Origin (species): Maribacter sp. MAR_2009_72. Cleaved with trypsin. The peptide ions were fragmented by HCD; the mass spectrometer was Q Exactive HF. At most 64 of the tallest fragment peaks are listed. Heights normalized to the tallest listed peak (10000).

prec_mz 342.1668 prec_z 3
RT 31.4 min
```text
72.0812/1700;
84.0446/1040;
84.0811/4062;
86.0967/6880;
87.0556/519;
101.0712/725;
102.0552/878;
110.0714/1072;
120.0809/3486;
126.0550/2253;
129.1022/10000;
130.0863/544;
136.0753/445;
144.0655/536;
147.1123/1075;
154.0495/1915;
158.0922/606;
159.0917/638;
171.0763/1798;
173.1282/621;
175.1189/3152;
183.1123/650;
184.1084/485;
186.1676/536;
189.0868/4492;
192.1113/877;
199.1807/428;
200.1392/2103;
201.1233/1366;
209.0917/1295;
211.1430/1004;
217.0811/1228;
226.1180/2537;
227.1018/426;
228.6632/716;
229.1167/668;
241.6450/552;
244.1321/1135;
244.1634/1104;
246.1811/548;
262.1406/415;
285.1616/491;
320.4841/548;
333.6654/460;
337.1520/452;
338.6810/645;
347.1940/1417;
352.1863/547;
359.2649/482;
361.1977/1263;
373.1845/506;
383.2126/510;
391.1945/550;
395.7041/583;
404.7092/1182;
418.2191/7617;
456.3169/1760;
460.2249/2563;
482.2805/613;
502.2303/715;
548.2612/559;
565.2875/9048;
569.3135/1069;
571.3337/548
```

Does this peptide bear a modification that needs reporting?
The answer is no.

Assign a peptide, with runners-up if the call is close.
SEDKFGWR (confidence 99%)

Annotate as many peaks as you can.
84.0446 -> imm. E-H2O; 84.0811 -> imm. K-NH3; 102.0552 -> imm. E; 120.0809 -> imm. F; 158.0922 -> y1-NH3; 159.0917 -> imm. W; 175.1189 -> y1; 189.0868 -> a2; 217.0811 -> b2; 338.6810 -> y5-NH3++; 347.1940 -> y5++; 361.1977 -> y2; 391.1945 -> internal DKF; 395.7041 -> y6-H2O++; 404.7092 -> y6++; 418.2191 -> y3; 460.2249 -> y7-H2O++; 548.2612 -> y4-NH3; 565.2875 -> y4

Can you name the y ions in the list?
y1, y2, y3, y4, y5 and y6.

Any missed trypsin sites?
Uncut after K4; total 1.